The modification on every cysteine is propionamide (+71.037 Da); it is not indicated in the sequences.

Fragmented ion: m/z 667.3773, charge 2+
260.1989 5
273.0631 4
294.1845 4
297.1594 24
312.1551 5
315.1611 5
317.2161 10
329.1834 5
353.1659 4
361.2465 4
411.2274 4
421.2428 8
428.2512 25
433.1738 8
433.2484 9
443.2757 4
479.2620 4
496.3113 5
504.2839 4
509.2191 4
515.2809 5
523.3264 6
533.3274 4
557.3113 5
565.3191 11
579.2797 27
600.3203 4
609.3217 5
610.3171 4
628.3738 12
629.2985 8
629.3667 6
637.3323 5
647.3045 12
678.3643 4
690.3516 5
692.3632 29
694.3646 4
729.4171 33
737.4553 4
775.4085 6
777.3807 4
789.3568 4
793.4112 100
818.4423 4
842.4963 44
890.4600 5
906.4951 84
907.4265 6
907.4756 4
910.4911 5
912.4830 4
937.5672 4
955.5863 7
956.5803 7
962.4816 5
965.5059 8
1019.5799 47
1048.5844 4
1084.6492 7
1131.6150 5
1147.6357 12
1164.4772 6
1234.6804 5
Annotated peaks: 260.1989 y2 +LK, 317.2161 y3 +G, 579.2797 y5 +M(ox)D, 692.3632 y6 +L, 793.4112 y7 +T, 906.4951 y8 +L, 1019.5799 y9 +L, 1147.6357 y10 +Q, 1234.6804 y11 +S, 428.2512 b4, 515.2809 y5-64, 729.4171 y7-64, 775.4085 y7-18, 842.4963 y8-64, 955.5863 y9-64, 565.3191 y10-18^2+, 609.3217 y11-17^2+, 411.2274 b4-17, 523.3264 b5-18, 737.4553 b7-18, 329.1834 internal-SQL, 433.1738 internal-LM(ox)DG
Likeliest peptide: VSQLLTLM(ox)DGLK
Confidence in the match: 99%
Mods: oxidation on M8; Chemical formula: C58H104N14O19S; Calculated monoisotopic mass: 1332.7323 Da; Bond coverage: 9 of 11; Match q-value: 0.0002; From protein: Transitional endoplasmic reticulum ATPase (VCP, P55072); Location: 325-336; Taxon: Homo sapiens; Residues the ladder does not order: M8-D9, L11-K12

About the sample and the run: The biological source of the sample is Homo sapiens. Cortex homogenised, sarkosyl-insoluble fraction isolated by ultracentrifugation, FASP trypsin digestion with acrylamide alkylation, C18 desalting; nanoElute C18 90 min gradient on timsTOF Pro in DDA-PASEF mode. Conditions of this sample: material: cerebral cortex; clinical group: Alzheimer disease; extract: sarkosyl-insoluble fraction. Protein cleavage by trypsin. The spectra were recorded on timsTOF Pro.